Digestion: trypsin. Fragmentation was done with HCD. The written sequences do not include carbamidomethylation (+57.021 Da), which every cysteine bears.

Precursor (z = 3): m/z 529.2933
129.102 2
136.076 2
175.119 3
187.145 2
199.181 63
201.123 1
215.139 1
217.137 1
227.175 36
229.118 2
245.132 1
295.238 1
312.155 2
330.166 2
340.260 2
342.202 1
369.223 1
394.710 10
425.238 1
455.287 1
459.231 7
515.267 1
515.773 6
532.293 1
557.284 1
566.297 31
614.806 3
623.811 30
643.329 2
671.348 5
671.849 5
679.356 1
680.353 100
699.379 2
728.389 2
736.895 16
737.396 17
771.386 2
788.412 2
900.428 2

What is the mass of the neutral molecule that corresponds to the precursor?
With 1.00728 as the proton mass, (m/z − 1.00728) × 3 = 1584.858 Da.

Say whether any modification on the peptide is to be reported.
No, nothing to report.

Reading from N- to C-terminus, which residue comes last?
Residue: arginine (R).

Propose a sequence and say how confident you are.
ILLDTIEGAGASGGRR (confidence 0.99)

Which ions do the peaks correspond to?
175.119: y1
532.293: y5
788.412: y9
394.710: y9^2
459.231: y10^2
515.773: y11^2
566.297: y12^2
623.811: y13^2
680.353: y14^2
736.895: y15^2
227.175: b2
340.260: b3
455.287: b4
515.267: y5-17
643.329: y7-17
771.386: y9-17
900.428: y10-17
614.806: y13-18^2
671.348: y14-18^2
199.181: a2
187.145: int(TI-28)
201.123: int(LD-28)
215.139: int(TI)
229.118: int(LD)
312.155: int(LDT-18)
330.166: int(LDT)
342.202: int(LLD)
671.849: y14-18^2+i
737.396: y15^2+i

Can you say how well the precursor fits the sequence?
By calculation the m/z is 529.2934, which means an error of -0.2 ppm.